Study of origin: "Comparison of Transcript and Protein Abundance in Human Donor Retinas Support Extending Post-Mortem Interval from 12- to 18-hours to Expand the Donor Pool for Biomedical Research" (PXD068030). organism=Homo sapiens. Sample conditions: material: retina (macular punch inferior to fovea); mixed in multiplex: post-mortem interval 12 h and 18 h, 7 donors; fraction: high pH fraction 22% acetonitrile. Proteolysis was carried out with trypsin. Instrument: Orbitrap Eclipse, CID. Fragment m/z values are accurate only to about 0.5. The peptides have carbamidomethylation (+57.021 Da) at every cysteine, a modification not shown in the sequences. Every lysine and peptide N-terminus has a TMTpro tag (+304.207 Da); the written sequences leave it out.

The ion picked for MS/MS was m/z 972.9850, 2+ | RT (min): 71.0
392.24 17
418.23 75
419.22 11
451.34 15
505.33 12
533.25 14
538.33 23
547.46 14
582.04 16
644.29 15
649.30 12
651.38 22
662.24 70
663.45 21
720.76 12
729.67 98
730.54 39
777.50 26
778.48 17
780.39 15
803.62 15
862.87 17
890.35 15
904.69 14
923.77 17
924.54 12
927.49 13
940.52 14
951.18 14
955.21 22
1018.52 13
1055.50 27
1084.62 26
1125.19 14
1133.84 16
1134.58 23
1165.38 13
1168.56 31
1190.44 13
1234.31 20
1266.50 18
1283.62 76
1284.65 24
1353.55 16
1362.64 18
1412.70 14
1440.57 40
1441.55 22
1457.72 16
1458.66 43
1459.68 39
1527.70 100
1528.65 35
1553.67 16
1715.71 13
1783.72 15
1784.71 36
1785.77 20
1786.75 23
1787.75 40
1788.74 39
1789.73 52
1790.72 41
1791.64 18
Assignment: SISSTFQIDEDGWR - secure, 99%
Mods: only the fixed ones; Precursor mass error: +0.3 ppm; Intensity explained: 46%; Cleavages seen: 11 of 13; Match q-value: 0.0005; Specificity: one end was not made by the enzyme; Residues the ladder does not order: G12-R14
Fragment annotation:
- y(3), 418.23
- y(4), 533.25
- y(5), 662.24
- y(7), 890.35
- y(8), 1018.52
- y(9), 1165.38
- y(10), 1266.50
- y(11), 1353.55
- y(12), 1440.57
- y(12) 2+, 720.76
- y(13), 1553.67
- y(13) 2+, 777.50
- b(1), 392.24
- b(2), 505.33
- b(5), 780.39
- b(6), 927.49
- b(7), 1055.50
- b(8), 1168.56
- b(9), 1283.62
- b(10), 1412.70
- b(11), 1527.70
- y(5)-H2O, 644.29
- a(4), 651.38
- y(3) isotope, 419.22
- b(9) isotope, 1284.65
- y(12) isotope, 1441.55
- b(11) isotope, 1528.65